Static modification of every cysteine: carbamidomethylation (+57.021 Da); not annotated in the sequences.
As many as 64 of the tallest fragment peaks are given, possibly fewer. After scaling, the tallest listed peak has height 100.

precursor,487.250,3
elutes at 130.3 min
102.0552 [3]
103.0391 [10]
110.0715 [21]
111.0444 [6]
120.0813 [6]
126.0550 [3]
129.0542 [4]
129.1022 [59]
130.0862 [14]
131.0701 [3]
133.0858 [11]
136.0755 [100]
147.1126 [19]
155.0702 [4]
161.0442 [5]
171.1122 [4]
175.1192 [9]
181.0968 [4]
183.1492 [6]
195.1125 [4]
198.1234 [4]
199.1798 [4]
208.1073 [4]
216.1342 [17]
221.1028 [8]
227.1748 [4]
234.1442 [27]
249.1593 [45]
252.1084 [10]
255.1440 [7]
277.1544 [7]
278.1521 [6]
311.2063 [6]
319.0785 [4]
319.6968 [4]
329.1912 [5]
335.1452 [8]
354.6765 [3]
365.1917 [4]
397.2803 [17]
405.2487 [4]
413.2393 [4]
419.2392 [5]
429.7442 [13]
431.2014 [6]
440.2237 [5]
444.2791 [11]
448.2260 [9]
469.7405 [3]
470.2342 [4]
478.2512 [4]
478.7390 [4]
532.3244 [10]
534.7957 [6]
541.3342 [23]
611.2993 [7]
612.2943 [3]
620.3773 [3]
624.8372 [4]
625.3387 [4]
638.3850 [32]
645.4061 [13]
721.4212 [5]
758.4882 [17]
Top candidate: LYINHT(ph)PPPLSK, 99%
Theoretical neutral mass: 1458.7272 Da | Share of listed intensity explained: 63% | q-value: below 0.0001 | Protein's organism: Homo sapiens
Interpreted peaks: imm. H 110.0715 | y1-H2O 129.1022 | y1-NH3 130.0862 | imm. Y 136.0755 | y1 147.1126 | internal-PP 195.1125 | y2-H2O 216.1342 | y2 234.1442 | a2 249.1593 | internal-NH 252.1084 | b2 277.1544 | internal-HT(ph) 319.0785 | y6++ 319.6968 | internal-INH 365.1917 | internal-PPPL 405.2487 | y8-H3PO4++ 429.7442 | y4 444.2791 | y5 541.3342 | y6-H2O 620.3773 | y11-H3PO4++ 624.8372 | y11-H3PO4++ M+1 625.3387 | y6 638.3850 | y7-H3PO4 721.4212

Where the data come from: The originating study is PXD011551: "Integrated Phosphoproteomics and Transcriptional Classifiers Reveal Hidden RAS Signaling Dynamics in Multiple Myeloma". This sample is of Homo sapiens origin. Experimental condition: health: multiple myeloma; strain: AMO-1; extract: phosphopeptide enrichment (Fe3+-IMAC). The peptides result from digestion with trypsin. These are HCD spectra acquired on Q Exactive Plus.